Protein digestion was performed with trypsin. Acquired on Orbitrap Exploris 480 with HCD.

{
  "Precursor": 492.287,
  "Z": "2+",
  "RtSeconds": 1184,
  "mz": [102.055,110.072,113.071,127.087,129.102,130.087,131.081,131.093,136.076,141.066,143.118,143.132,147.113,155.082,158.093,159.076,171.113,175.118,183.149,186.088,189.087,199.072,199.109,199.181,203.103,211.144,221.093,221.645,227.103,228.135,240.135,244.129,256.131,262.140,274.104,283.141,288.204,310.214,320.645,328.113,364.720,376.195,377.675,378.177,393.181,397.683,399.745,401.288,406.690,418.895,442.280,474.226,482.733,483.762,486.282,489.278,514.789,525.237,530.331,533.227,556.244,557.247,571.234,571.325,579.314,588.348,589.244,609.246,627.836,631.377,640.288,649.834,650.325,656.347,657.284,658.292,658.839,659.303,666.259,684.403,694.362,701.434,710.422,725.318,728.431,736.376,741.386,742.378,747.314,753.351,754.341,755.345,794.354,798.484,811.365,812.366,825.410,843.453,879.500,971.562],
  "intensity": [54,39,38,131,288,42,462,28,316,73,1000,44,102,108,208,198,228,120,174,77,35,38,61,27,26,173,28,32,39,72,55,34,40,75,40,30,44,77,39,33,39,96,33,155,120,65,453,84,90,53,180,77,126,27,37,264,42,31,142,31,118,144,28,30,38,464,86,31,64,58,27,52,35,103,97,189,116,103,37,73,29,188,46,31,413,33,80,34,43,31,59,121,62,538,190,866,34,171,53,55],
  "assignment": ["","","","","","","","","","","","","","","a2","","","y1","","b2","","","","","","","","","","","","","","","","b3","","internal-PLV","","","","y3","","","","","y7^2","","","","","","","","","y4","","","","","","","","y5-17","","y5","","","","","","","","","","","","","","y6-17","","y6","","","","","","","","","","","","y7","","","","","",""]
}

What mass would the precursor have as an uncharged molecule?
Result 982.559 Da; calc: (m/z − 1.00728) × 2.

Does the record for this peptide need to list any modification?
No reportable modification.

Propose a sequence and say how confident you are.
NAPLVLSNR - secure
Probably co-isolated: SADTEKDPTEILR (3+), giving 159.076 is b2; 274.104 is b3; 288.204 is y2; 401.288 is y3; 530.331 is y4; 631.377 is y5; 728.431 is y6; 747.314 is b7; 843.453 is y7